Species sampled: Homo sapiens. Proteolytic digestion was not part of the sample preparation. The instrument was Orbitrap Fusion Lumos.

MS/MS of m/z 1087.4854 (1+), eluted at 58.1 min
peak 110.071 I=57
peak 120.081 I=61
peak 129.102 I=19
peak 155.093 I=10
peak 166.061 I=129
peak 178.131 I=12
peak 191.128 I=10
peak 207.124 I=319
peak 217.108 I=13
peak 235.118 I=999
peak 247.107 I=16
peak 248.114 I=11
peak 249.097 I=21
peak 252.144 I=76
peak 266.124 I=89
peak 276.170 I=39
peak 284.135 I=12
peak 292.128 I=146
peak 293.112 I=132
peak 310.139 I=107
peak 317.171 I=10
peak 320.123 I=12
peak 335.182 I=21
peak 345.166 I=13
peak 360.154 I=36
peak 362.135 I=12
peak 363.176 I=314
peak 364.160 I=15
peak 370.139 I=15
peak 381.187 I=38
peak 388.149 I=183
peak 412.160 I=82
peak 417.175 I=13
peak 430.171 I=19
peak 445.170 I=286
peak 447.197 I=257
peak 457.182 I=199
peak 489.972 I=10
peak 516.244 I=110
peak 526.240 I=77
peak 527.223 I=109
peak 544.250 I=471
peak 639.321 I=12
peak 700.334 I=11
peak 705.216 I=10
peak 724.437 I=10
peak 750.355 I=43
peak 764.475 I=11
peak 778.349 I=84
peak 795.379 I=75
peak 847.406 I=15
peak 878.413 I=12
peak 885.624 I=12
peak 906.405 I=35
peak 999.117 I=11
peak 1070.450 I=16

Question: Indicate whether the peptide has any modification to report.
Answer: Yes. What should be reported: cyclisation to pyroglutamate on the N-terminus.

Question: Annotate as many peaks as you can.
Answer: [(363.176, "PHQ internal"), (445.170, "b4"), (447.197, "y3"), (388.149, "b3"), (292.128, "y2-H2O"), (310.139, "y2"), (778.349, "b7"), (526.240, "y4-H2O"), (120.081, "immonium F"), (110.071, "immonium H"), (750.355, "a7"), (360.154, "a3"), (906.405, "b8"), (1070.450, "precursor-NH3"), (847.406, "y7"), (417.175, "a4"), (878.413, "a8"), (700.334, "y6")]

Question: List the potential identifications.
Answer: (pyro)-QEFGVPHQY, probability 99%

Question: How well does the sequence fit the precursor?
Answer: The calculated value is m/z 1087.4843, and the resulting error is +1.0 ppm.